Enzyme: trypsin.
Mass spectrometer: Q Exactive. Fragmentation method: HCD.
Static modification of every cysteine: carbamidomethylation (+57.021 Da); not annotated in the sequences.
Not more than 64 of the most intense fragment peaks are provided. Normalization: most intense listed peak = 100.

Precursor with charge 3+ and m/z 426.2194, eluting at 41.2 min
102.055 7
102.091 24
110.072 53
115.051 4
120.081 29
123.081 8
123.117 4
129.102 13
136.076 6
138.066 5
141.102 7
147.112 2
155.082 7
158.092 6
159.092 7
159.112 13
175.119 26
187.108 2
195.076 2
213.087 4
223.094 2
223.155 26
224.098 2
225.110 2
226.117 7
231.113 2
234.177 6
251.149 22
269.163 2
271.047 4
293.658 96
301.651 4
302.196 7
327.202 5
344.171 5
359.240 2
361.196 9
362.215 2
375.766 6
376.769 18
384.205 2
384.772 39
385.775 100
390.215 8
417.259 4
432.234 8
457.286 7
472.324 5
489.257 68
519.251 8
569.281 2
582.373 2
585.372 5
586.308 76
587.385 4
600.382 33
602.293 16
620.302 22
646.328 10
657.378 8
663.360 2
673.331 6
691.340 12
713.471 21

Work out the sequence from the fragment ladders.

The precursor sits at m/z 426.2194 with charge 3+, so the neutral mass is 1275.636 Da.

Reading from the C-terminal end, the y series starts at water plus a proton (19.018):
y1 175.119: +156.101 = R
y2 361.196: +186.077 = W
y3 432.234: +71.038 = A
y4 489.257: +57.023 = G
y5 586.308: +97.051 = P
Going from the last y ion to the whole peptide (MH+): 690.34 = an open gap

b series (read from the N-terminus; start 1.007, a proton):
b(n) 390.215: +389.208 = an open gap
b(n) 519.251: +129.036 = E
b(n) 620.302: +101.051 = T
b(n) 691.340: +71.038 = A

These singly charged ions give only part of the sequence: <389.208>ETAPGAWR.

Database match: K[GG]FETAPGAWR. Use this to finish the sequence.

Gap 389.208 -> K[GG]F (389.206)
The whole peptide comes to 1275.636 Da, against 1275.636 measured.

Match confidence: high, 99%
What each peak is:
175.119  y1
361.196  y2
432.234  y3
489.257  y4
586.308  y5
293.658  y5^2+
390.215  b2
519.251  b3
620.302  b4
691.340  b5
158.092  y1-NH3
344.171  y2-NH3
569.281  y5-NH3
602.293  b4-H2O
301.651  b4-H2O^2+
673.331  b5-H2O
362.215  a2
155.082  int(PG)
226.117  int(APG)
102.055  imm(E)
120.081  imm(F)
159.092  imm(W)